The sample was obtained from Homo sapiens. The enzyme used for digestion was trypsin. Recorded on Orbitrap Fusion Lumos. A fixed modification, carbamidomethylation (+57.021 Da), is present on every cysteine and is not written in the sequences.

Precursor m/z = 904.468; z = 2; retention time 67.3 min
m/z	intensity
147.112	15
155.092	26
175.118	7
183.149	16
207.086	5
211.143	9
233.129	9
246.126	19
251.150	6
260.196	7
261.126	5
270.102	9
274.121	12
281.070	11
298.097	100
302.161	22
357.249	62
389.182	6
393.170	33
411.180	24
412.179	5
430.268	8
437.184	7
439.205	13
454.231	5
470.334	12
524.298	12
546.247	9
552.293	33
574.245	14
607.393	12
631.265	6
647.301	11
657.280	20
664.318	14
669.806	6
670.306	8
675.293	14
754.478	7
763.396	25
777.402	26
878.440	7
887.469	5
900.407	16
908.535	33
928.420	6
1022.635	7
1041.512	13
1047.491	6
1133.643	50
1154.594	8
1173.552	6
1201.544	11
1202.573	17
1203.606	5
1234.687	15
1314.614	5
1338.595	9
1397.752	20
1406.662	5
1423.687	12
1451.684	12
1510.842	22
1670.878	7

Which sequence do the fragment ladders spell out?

The precursor has m/z 904.468 and charge 2+, which gives a neutral mass of 1806.921 Da.

y ladder, read from the C-terminal end, beginning with water plus a proton (19.018):
y1 147.112: +128.094 = K
y2 260.196: +113.084 = L/I
y3 357.249: +97.053 = P
y4 470.334: +113.085 = L/I
y5 607.393: +137.059 = H
y(n) 908.535: +301.142 = an open gap
y(n) 1133.643: +225.108 = a gap (could be P + Q, in either order)
y(n) 1234.687: +101.044 = T
y(n) 1397.752: +163.065 = Y
y(n) 1510.842: +113.090 = L/I
y(n) 1670.878: +160.036 = C(+57.02)
What is left from the last y ion to MH+: 137.05 = H

b series | from N-terminus | start H+ (1.007):
b2 298.097: +297.090 = a gap (could be C(+57.02) + H, in either order)
b3 411.180: +113.083 = L/I
b4 574.245: +163.065 = Y
b5 675.293: +101.048 = T
b7 900.407: +225.114 = a gap (could be P + Q, in either order)
b(n) 1201.544: +301.137 = an open gap
b(n) 1338.595: +137.051 = H
b(n) 1451.684: +113.089 = L/I
Taking water and the last b ion from MH+ leaves 338.23 = an open gap

That gives HCLYT[225.114][301.137]HLPLK; these steps do not settle the rest. Each L may be isoleucine.

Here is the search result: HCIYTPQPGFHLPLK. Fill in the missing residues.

Gap 225.114 -> PQ (225.111)
Gap 301.137 -> PGF (301.143)
Peptide mass: 1806.924 Da (calculated).

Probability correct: 0.99
Annotated peaks:
b2 298.097
y3 357.249
y10 1133.643
int. PGFHL 552.293
y8 908.535
b3-H2O 393.170
b3 411.180
y13 1510.842
b5-H2O 657.280
y12 1397.752
int. CI-CO 246.126
b7 900.407
int. LP-CO 183.149
y1 147.112
y11 1234.687
b5 675.293
b4 574.245
int. PQPGFH 664.318
int. PGFH 439.205
y5 607.393
b12 1451.684
int. CI 274.121
y4 470.334
a12 1423.687
b10 1201.544
b11 1338.595
a2 270.102
int. LP 211.143
a4 546.247
b11++ isotope 670.306
y14 1670.878
y2 260.196
int. CIY 437.184
int. HL 251.150
a10 1173.552
b11++ 669.806